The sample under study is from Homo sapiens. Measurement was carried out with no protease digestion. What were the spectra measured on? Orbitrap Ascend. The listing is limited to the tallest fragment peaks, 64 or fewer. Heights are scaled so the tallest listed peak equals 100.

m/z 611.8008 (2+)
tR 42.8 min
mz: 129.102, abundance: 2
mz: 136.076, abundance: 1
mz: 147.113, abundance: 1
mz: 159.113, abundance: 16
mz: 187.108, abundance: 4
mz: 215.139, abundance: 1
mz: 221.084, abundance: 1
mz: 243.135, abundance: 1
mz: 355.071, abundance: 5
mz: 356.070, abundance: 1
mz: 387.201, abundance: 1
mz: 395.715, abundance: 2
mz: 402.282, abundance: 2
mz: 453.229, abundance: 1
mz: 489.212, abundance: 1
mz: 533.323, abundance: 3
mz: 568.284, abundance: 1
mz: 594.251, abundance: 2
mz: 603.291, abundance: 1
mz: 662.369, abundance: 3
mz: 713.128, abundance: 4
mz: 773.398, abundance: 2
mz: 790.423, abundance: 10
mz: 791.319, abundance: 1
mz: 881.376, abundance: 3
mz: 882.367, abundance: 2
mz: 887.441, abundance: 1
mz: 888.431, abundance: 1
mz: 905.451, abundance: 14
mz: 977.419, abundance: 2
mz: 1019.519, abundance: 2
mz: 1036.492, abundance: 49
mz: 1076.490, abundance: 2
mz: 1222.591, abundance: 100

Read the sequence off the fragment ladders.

The precursor ion (m/z 611.8008, charge 2+) has a neutral mass of 1221.587 Da.

The y series goes from the C-terminus, and its starting value is water plus a proton (19.018):
y1 147.113: +128.095 = K
y3 402.282: +255.169 = a gap that fits R + V (order open)
y4 533.323: +131.041 = M
y5 662.369: +129.046 = E
y6 790.423: +128.054 = Q
y7 905.451: +115.028 = D
y8 1036.492: +131.041 = M
Between the last y ion and the whole peptide (MH+): 186.10 = a gap that fits S + V (order open)

Beginning at a proton (1.007), read the b ions from the N-terminus:
b2 187.108: +186.101 = a gap that fits S + V (order open)
b(n) 977.419: +790.311 = an open gap
b(n) 1076.490: +99.071 = V
Gap between the last b ion and the whole peptide (MH+, less water): 128.09 = K

Between the cleavages of b 977.419 and y 402.282, by the precursor mass: 156.10 = R

Together the steps give <186.101>MDQEMRVK, with each open stretch written as its mass.

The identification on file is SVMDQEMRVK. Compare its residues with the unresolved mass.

186.101 Da is SV, whose residues add up to 186.100.
Peptide mass: 1221.585 Da (calculated).

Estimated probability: 99%
Assignments:
mz,ion
147.113,y1
402.282,y3
533.323,y4
662.369,y5
790.423,y6
395.715,y6²⁺
905.451,y7
453.229,y7²⁺
1036.492,y8
568.284,y9²⁺
187.108,b2
977.419,b8
489.212,b8²⁺
1076.490,b9
129.102,y1-H2O
773.398,y6-NH3
387.201,y6-NH3²⁺
887.441,y7-H2O
888.431,y7-NH3
159.113,a2
603.291,precursor-NH3²⁺
1222.591,precursor